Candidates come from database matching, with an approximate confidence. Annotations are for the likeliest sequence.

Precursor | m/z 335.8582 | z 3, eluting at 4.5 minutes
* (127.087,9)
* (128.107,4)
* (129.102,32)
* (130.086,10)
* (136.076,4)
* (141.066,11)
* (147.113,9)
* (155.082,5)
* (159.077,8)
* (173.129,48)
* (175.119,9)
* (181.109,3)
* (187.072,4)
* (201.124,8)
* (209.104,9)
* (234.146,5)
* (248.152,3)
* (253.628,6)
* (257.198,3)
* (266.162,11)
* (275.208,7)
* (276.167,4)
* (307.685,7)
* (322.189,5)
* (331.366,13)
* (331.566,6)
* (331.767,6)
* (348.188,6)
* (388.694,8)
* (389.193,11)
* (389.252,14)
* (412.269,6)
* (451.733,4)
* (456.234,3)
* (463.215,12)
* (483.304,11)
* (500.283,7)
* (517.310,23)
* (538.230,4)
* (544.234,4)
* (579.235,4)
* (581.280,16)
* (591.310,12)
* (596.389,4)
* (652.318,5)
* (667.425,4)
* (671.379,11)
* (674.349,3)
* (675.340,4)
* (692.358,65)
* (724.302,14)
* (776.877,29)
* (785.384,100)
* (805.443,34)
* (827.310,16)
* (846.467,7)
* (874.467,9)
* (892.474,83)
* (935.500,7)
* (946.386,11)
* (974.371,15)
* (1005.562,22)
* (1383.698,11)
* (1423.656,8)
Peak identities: 129.102 is y1-H2O, 130.086 is y1-NH3, 147.113 is y1, 173.129 is a2, 201.124 is b2, 234.146 is y2, 348.188 is y3, 463.215 is y4, 591.310 is y5, 674.349 is y6-H2O, 692.358 is y6, 805.443 is y7, 874.467 is y8-H2O, 892.474 is y8, 1005.562 is p
Assignment: LSITKDNSK (confidence 0.50) or ISITKDNSK (confidence 0.50)
The sequence fits with Ile and with Leu.
Measured neutral mass: 1004.553 Da
Probable second peptide in the scan: TGEERHDCFLAHKK, charge 5, m/z 334.97; its peaks: 159.077 is b2, 275.208 is y2, 412.269 is y3, 483.304 is y4, 596.389 is y5, 846.467 is y7, 1383.698 is y11

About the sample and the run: enzyme=trypsin. MS instrument: Q Exactive.